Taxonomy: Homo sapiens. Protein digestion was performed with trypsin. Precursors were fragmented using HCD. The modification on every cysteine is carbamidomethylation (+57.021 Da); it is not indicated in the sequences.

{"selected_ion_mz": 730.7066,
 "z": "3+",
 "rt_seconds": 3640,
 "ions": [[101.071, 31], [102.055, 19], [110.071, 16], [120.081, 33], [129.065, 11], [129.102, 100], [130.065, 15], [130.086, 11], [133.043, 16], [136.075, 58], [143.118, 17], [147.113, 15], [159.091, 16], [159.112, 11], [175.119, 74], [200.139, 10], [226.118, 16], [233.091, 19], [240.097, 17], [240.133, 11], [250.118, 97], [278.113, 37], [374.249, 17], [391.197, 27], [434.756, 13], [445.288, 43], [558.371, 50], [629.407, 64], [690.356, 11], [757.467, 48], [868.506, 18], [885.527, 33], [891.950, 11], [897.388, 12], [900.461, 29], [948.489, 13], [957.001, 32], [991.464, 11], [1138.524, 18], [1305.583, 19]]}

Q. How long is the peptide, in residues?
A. Residues: 18.

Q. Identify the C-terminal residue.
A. Residue: arginine (R).

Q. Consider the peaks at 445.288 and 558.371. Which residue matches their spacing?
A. The step is 113.083; leucine or isoleucine (L/I) has residue mass 113.084 and matches it.

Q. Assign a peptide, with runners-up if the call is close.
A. NYLWREENAEQQALAAKR - 0.99

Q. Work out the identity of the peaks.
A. 175.119 = y(1), 374.249 = y(3), 445.288 = y(4), 558.371 = y(5), 629.407 = y(6), 757.467 = y(7), 885.527 = y(8), 900.461 = y(15)++, 957.001 = y(16)++, 278.113 = b(2), 391.197 = b(3), 991.464 = b(7), 1305.583 = b(10), 868.506 = y(8)-NH3, 434.756 = y(8)-NH3++, 891.950 = y(15)-NH3++, 948.489 = y(16)-NH3++, 250.118 = a(2), 200.139 = internal-AK, 101.071 = Imm-Q, 102.055 = Imm-E, 136.075 = Imm-Y, 159.091 = Imm-W

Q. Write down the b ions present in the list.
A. b2, b3, b7 and b10.